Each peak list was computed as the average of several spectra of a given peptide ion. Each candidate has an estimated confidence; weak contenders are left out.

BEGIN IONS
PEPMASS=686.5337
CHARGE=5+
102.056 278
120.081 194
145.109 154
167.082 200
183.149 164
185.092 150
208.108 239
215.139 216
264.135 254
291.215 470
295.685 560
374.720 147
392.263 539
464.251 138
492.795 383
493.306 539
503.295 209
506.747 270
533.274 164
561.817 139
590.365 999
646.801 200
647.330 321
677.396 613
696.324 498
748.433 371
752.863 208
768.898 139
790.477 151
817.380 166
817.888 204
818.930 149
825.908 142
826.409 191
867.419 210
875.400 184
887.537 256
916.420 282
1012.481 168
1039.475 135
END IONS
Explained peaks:
- 291.215: y1 +K(+144.10)
- 392.263: y2 +T
- 493.306: y3 +T
- 590.365: y4 +P
- 295.685: y4^2
- 677.396: y5 +S
- 790.477: y6 +L
- 887.537: y7 +P
- 492.795: y8^2 +P
- 696.324: b10^2
- 752.863: b11^2 +L
- 817.380: b12^2 +E
- 1039.475: b16^2
- 748.433: b5-H3PO4
- 374.720: b5-H3PO4^2
- 1012.481: b7-H3PO4
- 506.747: b7-H3PO4^2
- 647.330: b10-H3PO4^2
- 825.908: b13-H3PO4^2
- 916.420: b14-H2O^2
- 167.082: internal SP-H2O
- 185.092: internal SP
- 102.056: immonium E
- 145.109: whole tag
- 817.888: b12^2 isotope
- 826.409: b13-H3PO4^2 isotope
Sequence: (+144.10)-HQVRT(+79.97)PS(+79.97)PLALEDTVELSS(+79.97)PPLSPTTK(+144.10) (prob. 60%); (+144.10)-HQVRT(+79.97)PS(+79.97)PLALEDTVELS(+79.97)SPPLSPTTK(+144.10) (prob. 20%); (+144.10)-HQVRT(+79.97)PS(+79.97)PLALEDT(+79.97)VELSSPPLSPTTK(+144.10) (prob. 15%)
The fragments leave the site open.

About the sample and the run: Material from Mus musculus was analysed. Fragmented using HCD.